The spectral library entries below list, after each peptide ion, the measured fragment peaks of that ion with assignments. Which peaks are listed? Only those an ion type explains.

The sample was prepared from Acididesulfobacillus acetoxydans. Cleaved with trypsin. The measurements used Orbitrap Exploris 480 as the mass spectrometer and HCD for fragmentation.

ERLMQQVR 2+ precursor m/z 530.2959
102.055 9 (a1)
158.092 18 (y1-NH3)
175.120 91 (y1)
269.124 22 (b2-NH3)
286.153 11 (b2)
402.246 12 (y3)
457.259 13 (y7-NH3++)
465.771 100 (y7++)
512.262 8 (b4-H2O)
521.287 58 (precursor-H2O++)
521.782 75 (precursor-NH3++)
658.339 12 (b5)
661.347 30 (y5)
774.434 55 (y6)
786.397 24 (b6)
857.469 23 (a7)
885.474 21 (b7)
How sure: 99%

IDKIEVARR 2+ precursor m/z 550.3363
175.120 29 (y1)
211.109 39 (b2-H2O)
357.216 4 (b3)
436.280 100 (y7++)
470.301 7 (b4)
485.277 7 (y8-NH3++)
493.794 16 (y8++)
501.327 6 (y4)
541.330 13 (precursor-H2O++)
541.824 22 (precursor-NH3++)
613.350 8 (y5-NH3)
630.370 10 (y5)
726.426 9 (y6-NH3)
743.456 8 (y6)
925.553 14 (b8)
How sure: 99%